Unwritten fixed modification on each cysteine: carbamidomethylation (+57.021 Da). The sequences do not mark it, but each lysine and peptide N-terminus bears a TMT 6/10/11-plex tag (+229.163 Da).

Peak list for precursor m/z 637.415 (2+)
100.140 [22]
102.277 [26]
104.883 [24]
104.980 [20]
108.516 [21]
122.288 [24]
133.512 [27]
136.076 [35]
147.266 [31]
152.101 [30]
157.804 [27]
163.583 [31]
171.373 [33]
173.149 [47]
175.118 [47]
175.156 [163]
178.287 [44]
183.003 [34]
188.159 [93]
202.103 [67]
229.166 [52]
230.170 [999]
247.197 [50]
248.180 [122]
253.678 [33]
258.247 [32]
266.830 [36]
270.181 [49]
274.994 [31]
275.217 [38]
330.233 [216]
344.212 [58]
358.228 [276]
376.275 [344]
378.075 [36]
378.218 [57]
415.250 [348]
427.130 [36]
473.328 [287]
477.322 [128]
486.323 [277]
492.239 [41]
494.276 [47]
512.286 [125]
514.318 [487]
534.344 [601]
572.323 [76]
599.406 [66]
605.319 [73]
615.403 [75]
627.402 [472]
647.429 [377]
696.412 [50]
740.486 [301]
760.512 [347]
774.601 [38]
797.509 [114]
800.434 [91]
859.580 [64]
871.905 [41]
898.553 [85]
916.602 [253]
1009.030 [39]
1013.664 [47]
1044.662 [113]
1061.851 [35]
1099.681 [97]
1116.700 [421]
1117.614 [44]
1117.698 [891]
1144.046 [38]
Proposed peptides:
1) QGVLLGTK [0.99]
Modified residues: only the fixed ones | Elemental formula: C52[13C]8H106N12[15N]2O15 | Protein's organism: Mus musculus | Measured neutral mass: 1272.815 Da | Order not fixed by the main ion series: none
Fragment annotation:
m/z 376.275: y1
m/z 477.322: y2
m/z 534.344: y3
m/z 647.429: y4
m/z 760.512: y5
m/z 859.580: y6
m/z 916.602: y7
m/z 358.228: b1
m/z 415.250: b2
m/z 514.318: b3
m/z 627.402: b4
m/z 740.486: b5
m/z 797.509: b6
m/z 898.553: b7
m/z 330.233: a1
m/z 486.323: a3
m/z 599.406: a4
m/z 270.181: int GVL
m/z 230.170: whole tag

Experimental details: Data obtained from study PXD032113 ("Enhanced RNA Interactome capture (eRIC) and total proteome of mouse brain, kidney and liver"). The sample was obtained from Mus musculus. Recorded for this sample: strain: C57BL/6J; genotype: wild type. The peptides result from digestion with trypsin. The mass spectrometer used for acquisition was Orbitrap Fusion Lumos.